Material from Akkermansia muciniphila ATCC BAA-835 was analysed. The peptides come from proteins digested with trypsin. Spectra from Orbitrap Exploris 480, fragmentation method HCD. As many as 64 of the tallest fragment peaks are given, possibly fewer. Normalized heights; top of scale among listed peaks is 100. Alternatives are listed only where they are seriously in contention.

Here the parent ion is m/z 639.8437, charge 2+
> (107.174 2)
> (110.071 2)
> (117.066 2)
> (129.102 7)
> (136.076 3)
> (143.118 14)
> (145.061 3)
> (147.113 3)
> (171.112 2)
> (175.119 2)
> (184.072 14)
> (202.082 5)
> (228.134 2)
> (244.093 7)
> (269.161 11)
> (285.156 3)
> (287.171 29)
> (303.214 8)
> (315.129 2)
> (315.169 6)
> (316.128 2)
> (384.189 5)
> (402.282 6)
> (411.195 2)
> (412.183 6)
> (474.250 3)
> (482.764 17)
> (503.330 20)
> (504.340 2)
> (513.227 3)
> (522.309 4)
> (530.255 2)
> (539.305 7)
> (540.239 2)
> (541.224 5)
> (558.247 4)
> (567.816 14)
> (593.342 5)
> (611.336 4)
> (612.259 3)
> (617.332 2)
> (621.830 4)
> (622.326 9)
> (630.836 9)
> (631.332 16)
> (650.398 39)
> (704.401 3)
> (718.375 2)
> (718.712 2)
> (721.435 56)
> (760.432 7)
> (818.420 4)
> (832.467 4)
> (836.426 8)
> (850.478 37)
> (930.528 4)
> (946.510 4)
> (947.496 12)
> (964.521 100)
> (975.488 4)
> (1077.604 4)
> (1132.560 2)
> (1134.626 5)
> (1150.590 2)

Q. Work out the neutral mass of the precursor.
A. The expression (m/z − 1.00728) × 2 evaluates to 1277.673 Da.

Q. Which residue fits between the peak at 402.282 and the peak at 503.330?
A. The gap equals 101.048 and corresponds to threonine (T), which has a residue mass of 101.048.

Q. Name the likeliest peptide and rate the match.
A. GSGINEAFTVRK
Match probability: 99%

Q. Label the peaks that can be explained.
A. 117.066 (a2), 129.102 (y1-18), 143.118 (internal GI-28), 145.061 (b2), 147.113 (y1), 171.112 (internal GI), 184.072 (b3-18), 202.082 (b3), 228.134 (internal IN), 244.093 (internal NE), 285.156 (internal GIN), 287.171 (a4), 303.214 (y2), 315.129 (internal NEA), 315.169 (b4), 402.282 (y3), 411.195 (b5-18), 412.183 (b5-17), 474.250 (y8-17^2), 482.764 (y8^2), 503.330 (y4), 530.255 (a6), 539.305 (y9^2), 540.239 (b6-18), 541.224 (b6-17), 558.247 (b6), 567.816 (y10^2), 611.336 (y11^2), 612.259 (b7-17), 630.836 (p-18^2), 631.332 (p-17^2), 650.398 (y5), 721.435 (y6), 832.467 (y7-18), 850.478 (y7), 946.510 (y8-18), 947.496 (y8-17), 964.521 (y8), 1077.604 (y9), 1134.626 (y10)

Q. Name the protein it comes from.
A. Large ribosomal subunit protein bL19 (rplS, B2UM93), residues 51 to 62.

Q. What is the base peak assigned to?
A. m/z 964.521 corresponds to y8, i.e. the last 8 residues (NEAFTVRK), charge 1+.

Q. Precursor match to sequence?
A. By calculation the m/z is 639.8437, which means an error of 0.0 ppm.

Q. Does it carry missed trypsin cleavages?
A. The chain stayed uncut after R11, which makes 1.